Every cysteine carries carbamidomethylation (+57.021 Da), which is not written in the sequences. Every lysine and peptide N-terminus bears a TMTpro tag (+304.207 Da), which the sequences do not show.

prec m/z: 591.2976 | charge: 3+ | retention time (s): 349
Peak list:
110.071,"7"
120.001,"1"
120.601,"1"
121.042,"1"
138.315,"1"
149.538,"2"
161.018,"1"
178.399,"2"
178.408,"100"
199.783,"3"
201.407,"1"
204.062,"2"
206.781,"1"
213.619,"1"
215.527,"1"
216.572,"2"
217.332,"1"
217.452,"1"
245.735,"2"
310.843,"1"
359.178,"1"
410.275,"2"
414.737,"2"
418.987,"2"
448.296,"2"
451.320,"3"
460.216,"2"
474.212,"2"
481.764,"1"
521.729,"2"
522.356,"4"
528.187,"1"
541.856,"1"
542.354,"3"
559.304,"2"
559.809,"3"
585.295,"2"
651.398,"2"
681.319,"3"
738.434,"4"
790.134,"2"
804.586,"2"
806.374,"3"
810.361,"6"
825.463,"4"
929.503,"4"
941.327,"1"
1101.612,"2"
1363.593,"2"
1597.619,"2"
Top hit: DTCEHSSEAK
Confidence: very high
Modifications: only the fixed ones
Molecular formula: C60[13C]14H120N16[15N]4O27S
Monoisotopic mass: 1770.8704 Da
Precursor mass error: +0.3 ppm
Bonds covered: 7 of 9
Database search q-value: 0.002
Protein's organism: Homo sapiens
Measured neutral mass: 1770.871 Da
Interpreted peaks: 110.071 = imm. H | 451.320 = y1 | 474.212 = b5 2+ | 481.764 = y6 2+ | 522.356 = y2 | 585.295 = p-H2O 3+ | 651.398 = y3 | 681.319 = b3 | 738.434 = y4 | 810.361 = b4 | 825.463 = y5

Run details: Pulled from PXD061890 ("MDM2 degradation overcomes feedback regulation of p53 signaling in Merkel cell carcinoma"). The analysed material came from Homo sapiens. Enzyme: trypsin. Data were collected with HCD fragmentation on Orbitrap Fusion Lumos.